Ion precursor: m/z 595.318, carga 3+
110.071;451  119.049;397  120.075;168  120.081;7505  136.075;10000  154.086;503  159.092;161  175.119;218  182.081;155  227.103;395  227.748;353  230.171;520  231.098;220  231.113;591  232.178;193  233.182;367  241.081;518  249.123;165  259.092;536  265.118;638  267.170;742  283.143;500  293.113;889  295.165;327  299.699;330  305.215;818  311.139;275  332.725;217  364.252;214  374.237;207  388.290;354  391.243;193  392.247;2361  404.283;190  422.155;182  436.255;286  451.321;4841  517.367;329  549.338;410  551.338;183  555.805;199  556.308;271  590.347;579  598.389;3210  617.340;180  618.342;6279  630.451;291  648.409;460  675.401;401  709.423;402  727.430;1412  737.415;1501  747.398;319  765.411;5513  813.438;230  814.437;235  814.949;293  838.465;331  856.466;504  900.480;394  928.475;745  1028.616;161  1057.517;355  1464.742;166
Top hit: [TMTpro]-SPEFYEEFK[TMTpro] (confidence 0.99)
Mods: a TMTpro tag on the N-terminus and a TMTpro tag on K9
Elemental formula: C72[13C]14H124N12[15N]4O24
Calculated mass: 1782.9325 Da
Source protein: Dedicator of cytokinesis protein 6 (DOCK6, Q96HP0)
Protein positions: 612-620
Species: Homo sapiens
Neutral mass: 1782.932 Da
Stretches of unproven order: P2-E3
Assigned peaks:
imm. F 120.081
imm. Y 136.075
internal PE 227.103
internal EE-CO 231.098
internal EE-H2O 241.081
internal EE 259.092
internal YE-CO 265.118
internal FY-CO 283.143
internal YE 293.113
y2++ 299.699
tag ion 305.215
internal FY 311.139
a1 364.252
b1 392.247
internal YEE 422.155
y1 451.321
a3 590.347
y2 598.389
b3 618.342
y3-H2O 709.423
y3 727.430
a4 737.415
b4-H2O 747.398
b4 765.411
y4-H2O 838.465
a5 900.480
b5 928.475
b6 1057.517

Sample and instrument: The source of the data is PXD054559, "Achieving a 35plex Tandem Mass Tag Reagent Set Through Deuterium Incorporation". Derived from Homo sapiens. Experimental condition: material: cells. Digestion enzyme: trypsin. The fragments were produced by HCD.